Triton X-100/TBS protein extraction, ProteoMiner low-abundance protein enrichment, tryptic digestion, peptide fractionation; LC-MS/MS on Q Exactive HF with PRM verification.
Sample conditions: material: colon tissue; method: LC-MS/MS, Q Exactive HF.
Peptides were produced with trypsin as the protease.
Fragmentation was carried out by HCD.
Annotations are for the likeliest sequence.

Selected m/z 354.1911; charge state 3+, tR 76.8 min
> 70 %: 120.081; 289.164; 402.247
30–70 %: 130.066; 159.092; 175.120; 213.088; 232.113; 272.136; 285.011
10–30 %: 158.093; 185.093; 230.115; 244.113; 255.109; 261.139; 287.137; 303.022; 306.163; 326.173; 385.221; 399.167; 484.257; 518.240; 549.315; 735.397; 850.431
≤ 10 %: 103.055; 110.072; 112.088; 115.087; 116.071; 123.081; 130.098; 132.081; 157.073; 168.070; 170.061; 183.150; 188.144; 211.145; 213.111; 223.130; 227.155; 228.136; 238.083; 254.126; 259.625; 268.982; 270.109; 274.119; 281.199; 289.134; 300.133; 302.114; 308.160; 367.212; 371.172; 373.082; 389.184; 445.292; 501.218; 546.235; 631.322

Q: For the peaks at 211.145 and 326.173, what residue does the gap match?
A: Gap of 115.028 observed, consistent with residue mass 115.027 for aspartate (D).

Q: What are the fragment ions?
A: 175.120 -> y1; 289.164 -> y2; 402.247 -> y3; 549.315 -> y4; 735.397 -> y5; 850.431 -> y6; 211.145 -> b2; 326.173 -> b3; 158.093 -> y1-NH3; 272.136 -> y2-NH3; 385.221 -> y3-NH3; 308.160 -> b3-H2O; 183.150 -> a2; 185.093 -> int(PD-CO); 213.088 -> int(PD); 228.136 -> int(LN); 274.119 -> int(DW-CO); 302.114 -> int(DW); 399.167 -> int(PDW); 546.235 -> int(PDWF); 112.088 -> Imm-R-NH3; 120.081 -> Imm-F; 159.092 -> Imm-W

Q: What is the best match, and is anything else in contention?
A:
1. IPDWFLNR: secure

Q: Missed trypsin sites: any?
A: None were missed.